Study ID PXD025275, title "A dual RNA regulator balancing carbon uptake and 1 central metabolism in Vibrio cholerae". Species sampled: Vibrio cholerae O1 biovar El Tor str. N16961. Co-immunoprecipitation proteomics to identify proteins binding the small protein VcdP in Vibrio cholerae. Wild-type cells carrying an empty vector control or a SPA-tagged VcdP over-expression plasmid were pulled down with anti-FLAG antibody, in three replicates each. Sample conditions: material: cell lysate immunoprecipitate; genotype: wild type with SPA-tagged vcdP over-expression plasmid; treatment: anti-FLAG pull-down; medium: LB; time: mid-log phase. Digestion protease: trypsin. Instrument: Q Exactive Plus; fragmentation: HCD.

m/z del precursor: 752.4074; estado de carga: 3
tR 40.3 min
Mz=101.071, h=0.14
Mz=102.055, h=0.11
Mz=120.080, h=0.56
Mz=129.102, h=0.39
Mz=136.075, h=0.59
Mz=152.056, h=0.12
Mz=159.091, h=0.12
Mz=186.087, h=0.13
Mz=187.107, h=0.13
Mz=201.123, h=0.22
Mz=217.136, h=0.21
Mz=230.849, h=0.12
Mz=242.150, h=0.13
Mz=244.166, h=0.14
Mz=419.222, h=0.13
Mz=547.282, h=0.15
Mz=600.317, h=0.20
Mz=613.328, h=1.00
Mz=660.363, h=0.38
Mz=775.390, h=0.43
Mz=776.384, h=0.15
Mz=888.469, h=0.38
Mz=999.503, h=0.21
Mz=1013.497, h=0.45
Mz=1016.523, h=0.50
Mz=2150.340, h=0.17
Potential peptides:
1. MINQLINADLIQLDLQANSK (prob. 90%)
Modifications: none
Elemental formula: C97H167N27O32S
Calculated monoisotopic mass: 2254.1991 Da
Precursor error: +0.6 ppm
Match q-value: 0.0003
Species: Vibrio cholerae
Measured neutral mass: 2254.200 Da
Fragment ions:
* 613.328 = y11-17^2
* 1016.523 = y9
* 1013.497 = b9
* 775.390 = y7
* 129.102 = y1-18
* 660.363 = y6
* 888.469 = y8
* 217.136 = a2
* 999.503 = y9-17
* 600.317 = b5
* 547.282 = y5
* 101.071 = imm Q
* 419.222 = y4
* 242.150 = internal QL
* 186.087 = internal NA